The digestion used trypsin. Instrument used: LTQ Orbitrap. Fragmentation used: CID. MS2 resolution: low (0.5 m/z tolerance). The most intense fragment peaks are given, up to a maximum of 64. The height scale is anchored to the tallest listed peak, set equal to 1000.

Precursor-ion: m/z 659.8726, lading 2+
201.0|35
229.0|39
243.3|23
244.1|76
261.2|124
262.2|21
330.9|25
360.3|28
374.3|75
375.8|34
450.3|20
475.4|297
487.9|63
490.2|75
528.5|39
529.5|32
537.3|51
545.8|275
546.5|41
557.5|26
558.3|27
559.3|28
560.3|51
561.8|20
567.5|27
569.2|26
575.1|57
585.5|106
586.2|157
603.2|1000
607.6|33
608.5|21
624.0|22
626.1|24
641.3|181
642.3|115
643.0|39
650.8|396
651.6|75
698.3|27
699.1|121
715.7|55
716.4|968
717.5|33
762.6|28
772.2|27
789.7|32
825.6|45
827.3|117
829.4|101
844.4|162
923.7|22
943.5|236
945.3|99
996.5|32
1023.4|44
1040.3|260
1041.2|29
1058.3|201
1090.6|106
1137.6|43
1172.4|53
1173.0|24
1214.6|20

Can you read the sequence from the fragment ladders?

The precursor m/z of 659.8726 at charge 2+ translates to a neutral mass of 1317.731 Da.

y ladder, read from the C-terminal end, beginning with water plus a proton (19.018):
y2 261.2: +242.2 = a gap that fits E + L/I, or K/Q + N (order open)
y3 374.3: +113.1 = L/I
y4 475.4: +101.1 = T
y5 603.2: +127.8 = K/Q
y6 716.4: +113.2 = L/I
y7 829.4: +113.0 = L/I
y8 943.5: +114.1 = N
y9 1090.6: +147.1 = F
Spacing between the final y ion and MH+: 228.1 = a gap that fits D + L/I, or E + V, or M + P, or N + N (order open)

The b ladder begins at 1.007 (a proton) and is read from the N-terminus:
b2 229.0: +228.0 = a gap that fits D + L/I, or E + V, or M + P, or N + N (order open)
b4 490.2: +261.2 = a gap that fits C(+57.02) + T, or F + N, or M(+15.99) + N (order open)
b ion 844.4: +354.2 = residues not identified by this step
b ion 945.3: +100.9 = T
Last b ion to MH+ minus water: 355.4 = residues not identified by this step

Reading, N- to C-terminus: [228.0]FNLL(K/Q)TL[242.2] (unresolved stretches are given as masses). Any L could be I.

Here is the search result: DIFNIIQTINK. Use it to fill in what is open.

- DI: calculated 228.111, observed 228.0
- NK: calculated 242.138, observed 242.2
Total: 1317.729 Da calculated, 1317.731 Da from the precursor.

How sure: high
Fragment ions: 201.0 a2 | 229.0 b2 | 244.1 y2-NH3 | 261.2 y2 | 374.3 y3 | 475.4 y4 | 490.2 b4 | 545.8 y9 2+ | 586.2 b5-NH3 or y5-NH3 | 603.2 y5 | 650.8 parent-H2O 2+ | 716.4 y6 | 717.5 y6 isotope | 827.3 b7-NH3 | 829.4 y7 | 844.4 b7 | 943.5 y8 | 945.3 b8 | 1090.6 y9